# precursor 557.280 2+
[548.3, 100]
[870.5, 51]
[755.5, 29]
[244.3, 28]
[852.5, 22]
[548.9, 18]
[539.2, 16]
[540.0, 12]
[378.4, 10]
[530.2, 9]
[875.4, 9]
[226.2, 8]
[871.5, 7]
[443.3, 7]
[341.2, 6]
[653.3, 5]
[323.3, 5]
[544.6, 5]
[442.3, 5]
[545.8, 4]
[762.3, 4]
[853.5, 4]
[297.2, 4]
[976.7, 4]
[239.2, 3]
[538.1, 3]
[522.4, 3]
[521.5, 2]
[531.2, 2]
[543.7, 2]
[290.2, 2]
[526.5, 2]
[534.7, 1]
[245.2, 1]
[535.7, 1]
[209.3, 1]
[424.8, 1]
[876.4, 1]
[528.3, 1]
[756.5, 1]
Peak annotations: 244.3 (y2), 762.3 (y7), 875.4 (y8), 976.7 (y9), 239.2 (b2), 755.5 (b7), 378.4 (b7^2), 870.5 (b8), 226.2 (y2-H2O), 341.2 (y3-H2O), 442.3 (y4-H2O), 443.3 (y4-NH3), 852.5 (b8-H2O), 548.3 (p-H2O^2), 756.5 (b7 13C), 871.5 (b8 13C), 876.4 (y8 13C)
Peptide candidates:
1. HTLSSQTDPK	very high
Elemental formula: C46H76N14O18
Calculated monoisotopic mass: 1112.5462 Da
Explained intensity: 73%
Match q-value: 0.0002
Observed mass: 1112.545 Da

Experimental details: The sample was taken from Verticillium longisporum. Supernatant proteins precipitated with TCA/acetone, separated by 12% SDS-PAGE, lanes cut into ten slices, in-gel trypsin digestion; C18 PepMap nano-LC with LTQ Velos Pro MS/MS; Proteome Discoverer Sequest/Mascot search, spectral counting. Sample details: strain: Vl43; material: culture supernatant (exoproteome); medium: simulated xylem medium; time: 4 days in test medium after 4 days pre-culture. The proteins had been digested by trypsin. Instrument: LTQ Orbitrap Velos; fragmentation: CID. Fragment tolerance: 0.5 m/z.